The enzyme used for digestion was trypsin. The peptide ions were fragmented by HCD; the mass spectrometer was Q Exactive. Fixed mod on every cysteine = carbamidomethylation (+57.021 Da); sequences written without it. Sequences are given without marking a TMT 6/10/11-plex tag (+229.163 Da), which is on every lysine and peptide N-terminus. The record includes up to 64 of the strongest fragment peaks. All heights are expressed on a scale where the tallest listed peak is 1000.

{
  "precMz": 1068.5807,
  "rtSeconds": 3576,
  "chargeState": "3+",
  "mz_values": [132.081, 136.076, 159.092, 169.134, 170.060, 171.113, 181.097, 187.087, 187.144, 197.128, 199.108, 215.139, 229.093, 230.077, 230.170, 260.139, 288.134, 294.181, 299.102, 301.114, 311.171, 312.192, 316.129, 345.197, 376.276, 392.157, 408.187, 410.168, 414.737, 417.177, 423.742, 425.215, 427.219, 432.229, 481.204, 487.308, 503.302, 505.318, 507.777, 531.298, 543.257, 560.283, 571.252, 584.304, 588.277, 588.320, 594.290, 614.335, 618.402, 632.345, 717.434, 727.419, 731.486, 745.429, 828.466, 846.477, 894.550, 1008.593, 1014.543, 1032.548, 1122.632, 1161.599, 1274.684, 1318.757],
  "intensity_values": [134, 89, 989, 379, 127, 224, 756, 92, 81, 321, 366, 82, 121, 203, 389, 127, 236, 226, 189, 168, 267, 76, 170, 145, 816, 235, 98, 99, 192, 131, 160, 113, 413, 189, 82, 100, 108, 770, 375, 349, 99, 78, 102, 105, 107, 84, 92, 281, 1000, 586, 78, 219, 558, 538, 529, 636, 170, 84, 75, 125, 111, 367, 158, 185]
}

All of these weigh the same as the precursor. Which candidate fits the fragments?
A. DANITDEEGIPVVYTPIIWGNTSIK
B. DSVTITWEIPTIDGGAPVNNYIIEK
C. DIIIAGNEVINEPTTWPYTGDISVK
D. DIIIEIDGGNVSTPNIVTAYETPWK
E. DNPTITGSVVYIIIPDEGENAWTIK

(B)

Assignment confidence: high
Peak labels: 136.08 (imm. Y); 159.09 (imm. W); 169.13 (int. PV-CO); 171.11 (int. PT-CO); 181.10 (int. PT-H2O); 187.14 (int. TI-CO); 197.13 (int. PV); 199.11 (int. PT); 215.14 (int. TI); 229.09 (int. NN); 230.08 (int. DGG); 230.17 (tag ion); 260.14 (int. TW-CO); 288.13 (int. TW); 294.18 (int. IPT-H2O); 301.11 (int. DGGA); 311.17 (int. PVN); 312.19 (int. IPT); 316.13 (int. WE); 345.20 (b1); 376.28 (y1); 392.16 (int. NNY); 417.18 (int. TWE); 425.22 (int. PVNN); 427.22 (int. PTID); 432.23 (b2); 487.31 (y2-H2O); 503.30 (a3); 505.32 (y2); 531.30 (b3); 588.28 (int. PVNNY); 614.34 (b4-H2O); 618.40 (y3); 632.35 (b4); 717.43 (a5); 727.42 (b5-H2O); 731.49 (y4); 745.43 (b5); 828.47 (b6-H2O); 846.48 (b6); 894.55 (y5); 1008.59 (y6); 1014.54 (b7-H2O); 1032.55 (b7); 1122.63 (y7); 1161.60 (b8); 1274.68 (b9); 1318.76 (y9)